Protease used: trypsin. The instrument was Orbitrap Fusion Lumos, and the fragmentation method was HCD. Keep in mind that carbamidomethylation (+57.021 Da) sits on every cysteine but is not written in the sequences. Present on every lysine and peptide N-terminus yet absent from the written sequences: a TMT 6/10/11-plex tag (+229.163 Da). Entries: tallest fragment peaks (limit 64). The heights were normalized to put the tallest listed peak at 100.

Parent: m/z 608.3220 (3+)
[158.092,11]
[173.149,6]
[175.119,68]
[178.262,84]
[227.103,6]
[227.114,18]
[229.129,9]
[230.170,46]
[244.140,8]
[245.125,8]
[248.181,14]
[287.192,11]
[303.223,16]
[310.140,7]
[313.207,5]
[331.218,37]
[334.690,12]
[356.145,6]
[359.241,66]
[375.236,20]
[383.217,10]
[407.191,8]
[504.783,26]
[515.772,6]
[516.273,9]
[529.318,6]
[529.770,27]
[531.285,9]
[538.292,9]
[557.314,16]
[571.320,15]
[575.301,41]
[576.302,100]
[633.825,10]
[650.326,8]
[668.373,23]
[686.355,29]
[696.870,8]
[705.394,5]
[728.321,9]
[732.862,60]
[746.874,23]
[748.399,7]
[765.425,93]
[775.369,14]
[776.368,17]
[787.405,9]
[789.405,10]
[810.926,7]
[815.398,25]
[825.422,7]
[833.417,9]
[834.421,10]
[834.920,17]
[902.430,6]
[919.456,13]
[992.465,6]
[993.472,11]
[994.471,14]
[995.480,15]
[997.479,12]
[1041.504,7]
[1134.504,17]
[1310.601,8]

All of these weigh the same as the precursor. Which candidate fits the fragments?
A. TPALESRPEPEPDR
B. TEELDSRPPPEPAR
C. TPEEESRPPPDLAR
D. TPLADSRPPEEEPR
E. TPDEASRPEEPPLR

Candidate C. Matched b and y ions by option: 4 for A, 4 for B, 18 for C, 3 for D and 4 for E.

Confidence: high, 99%
Ions assigned:
ion	m/z
y1-NH3	158.092
y1	175.119
int(PE)	227.103
y2-NH3	229.129
intact tag	230.170
int(SR)	244.140
a1	303.223
int(PPD)	310.140
b1	331.218
y6(2+)	334.690
int(PEE)	356.145
y3	359.241
y7(2+)	383.217
int(PPPD)	407.191
y9(2+)	504.783
a3	529.318
b7(2+)	529.770
b3	557.314
y5	571.320
y11(2+)	633.825
y6	668.373
b4	686.355
int(PEEESR)	728.321
b11(2+)	732.862
y13(2+)	746.874
y7-NH3	748.399
y7	765.425
a5	787.405
b12(2+)	789.405
b5	815.398
b6	902.430
b7-NH3	1041.504